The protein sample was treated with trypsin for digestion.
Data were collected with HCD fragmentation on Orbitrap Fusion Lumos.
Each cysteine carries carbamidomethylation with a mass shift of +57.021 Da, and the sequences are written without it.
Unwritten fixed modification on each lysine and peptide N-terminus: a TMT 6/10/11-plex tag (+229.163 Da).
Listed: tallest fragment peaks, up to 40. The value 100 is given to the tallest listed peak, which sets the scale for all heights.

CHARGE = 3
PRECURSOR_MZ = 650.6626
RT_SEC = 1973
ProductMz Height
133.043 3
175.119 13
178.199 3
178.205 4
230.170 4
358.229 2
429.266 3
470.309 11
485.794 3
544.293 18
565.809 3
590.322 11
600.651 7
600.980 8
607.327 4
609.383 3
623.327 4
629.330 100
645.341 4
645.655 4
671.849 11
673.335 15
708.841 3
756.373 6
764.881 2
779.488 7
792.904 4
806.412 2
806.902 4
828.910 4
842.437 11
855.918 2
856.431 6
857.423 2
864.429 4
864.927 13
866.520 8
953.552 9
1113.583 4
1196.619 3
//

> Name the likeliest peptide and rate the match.
GAADEM(ox)CSSGLRPVVR [99%]

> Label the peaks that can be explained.
175.119 (y1) | 470.309 (y4) | 485.794 (y9^2) | 565.809 (y10^2) | 358.229 (b2) | 429.266 (b3) | 544.293 (b4) | 673.335 (b5) | 609.383 (y5-NH3) | 779.488 (y7-NH3) | 866.520 (y8-NH3) | 953.552 (y9-NH3) | 1113.583 (y10-NH3) | 756.373 (b6-CH4SO) | 645.341 (a5) | 629.330 (precursor-CH4SO^3) | 133.043 (imm C(cam)) | 230.170 (cleaved tag)

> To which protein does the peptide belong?
Dual E2 ubiquitin-conjugating enzyme/E3 ubiquitin-protein ligase BIRC6 (Birc6, O88738), residues 1235 to 1250.

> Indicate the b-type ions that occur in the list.
b2, b3, b4 and b5.

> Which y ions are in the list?
y1, y4, y9 and y10.